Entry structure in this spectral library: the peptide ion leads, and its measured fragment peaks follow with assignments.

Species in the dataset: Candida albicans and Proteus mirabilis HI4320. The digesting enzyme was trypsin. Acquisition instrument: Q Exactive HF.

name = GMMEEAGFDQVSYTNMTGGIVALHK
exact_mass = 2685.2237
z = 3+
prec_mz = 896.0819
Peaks
m=120.08 i=96 "immonium F"
m=129.10 i=31 "y1-H2O"
m=130.09 i=17 "y1-NH3"
m=133.06 i=20
m=136.08 i=88 "immonium Y"
m=147.11 i=23 "y1"
m=155.08 i=17
m=156.08 i=25
m=159.09 i=17
m=161.07 i=68 "a2"
m=169.10 i=16
m=175.12 i=18
m=177.10 i=35
m=181.10 i=15
m=183.08 i=17
m=185.17 i=19
m=189.07 i=69 "b2"
m=205.10 i=30
m=215.14 i=26
m=216.10 i=34 "internal TGG"
m=218.71 i=17
m=223.11 i=22
m=228.14 i=16 "internal GGI"
m=233.10 i=41
m=237.12 i=44
m=243.13 i=15
m=244.09 i=78
m=247.11 i=18
m=251.15 i=31
m=259.09 i=27
m=261.09 i=91
m=265.12 i=28
m=266.16 i=49 "y2-H2O"
m=275.09 i=22
m=284.17 i=100 "y2"
m=302.80 i=16
m=312.12 i=16
m=320.12 i=40
m=322.14 i=19
m=322.19 i=18 "internal ALH"
m=337.15 i=25
m=359.17 i=15
m=369.14 i=18
m=390.13 i=34 "internal MEE"
m=391.16 i=49 "internal FDQ"
m=397.26 i=39 "y3"
m=448.18 i=29 "internal GFDQ"
m=468.29 i=61 "y4"
m=469.29 i=14
m=470.33 i=22
m=502.19 i=29
m=519.22 i=21
m=567.36 i=37 "y5"
m=737.47 i=24 "y7"
m=749.43 i=26
m=750.42 i=16
m=794.48 i=52 "y8"
m=1026.58 i=20 "y10"
m=1140.61 i=25 "y11"
m=1167.50 i=16
m=1241.67 i=37 "y12"
m=1242.65 i=21
m=1404.70 i=24 "y13"
m=1491.76 i=57 "y14"
//
Match probability: 99%

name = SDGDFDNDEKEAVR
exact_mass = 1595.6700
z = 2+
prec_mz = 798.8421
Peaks
m=120.08 i=100 "immonium F"
m=127.05 i=7
m=129.10 i=25
m=131.08 i=9
m=147.11 i=9
m=157.06 i=45
m=173.06 i=13 "internal DG"
m=175.07 i=34 "a2"
m=175.12 i=83 "y1"
m=198.09 i=8
m=203.07 i=80 "b2"
m=217.10 i=10
m=230.08 i=10 "internal DN"
m=235.11 i=31 "internal DF-CO"
m=242.08 i=10 "b3-H2O"
m=243.13 i=7
m=257.16 i=7 "y2-NH3"
m=260.09 i=39 "b3"
m=262.14 i=8
m=263.10 i=28 "internal DF"
m=267.11 i=10
m=274.19 i=22 "y2"
m=277.12 i=6
m=285.12 i=15
m=288.08 i=27 "internal DGD"
m=305.11 i=8
m=320.13 i=7 "internal GDF"
m=345.10 i=7 "internal DND"
m=345.22 i=70 "y3"
m=357.10 i=24 "b4-H2O"
m=375.11 i=56 "b4"
m=390.17 i=6
m=409.21 i=9
m=435.15 i=11 "internal DGDF"
m=456.25 i=8 "y4-H2O"
m=459.15 i=6
m=474.27 i=61 "y4"
m=477.16 i=12
m=492.17 i=7 "internal DFDN"
m=492.25 i=15
m=494.19 i=12 "a5"
m=522.18 i=6 "b5"
m=538.25 i=8 "y9²⁺"
m=556.24 i=7
m=602.36 i=58 "y5"
m=603.37 i=13
m=611.79 i=10 "y10²⁺"
m=697.81 i=7 "y12²⁺"
m=698.32 i=8 "y12²⁺ M+1"
m=713.39 i=9 "y6-H2O"
m=731.40 i=64 "y6"
m=734.37 i=43
m=828.42 i=7 "y7-H2O"
m=846.43 i=45 "y7"
m=943.45 i=27 "y8-NH3"
m=960.47 i=65 "y8"
m=994.58 i=8
m=1057.49 i=6 "y9-H2O"
m=1058.48 i=32 "y9-NH3"
m=1075.50 i=72 "y9"
m=1205.54 i=11 "y10-NH3"
m=1222.57 i=23 "y10"
m=1338.60 i=6
m=1394.61 i=10 "y12"
//
Match probability: 99%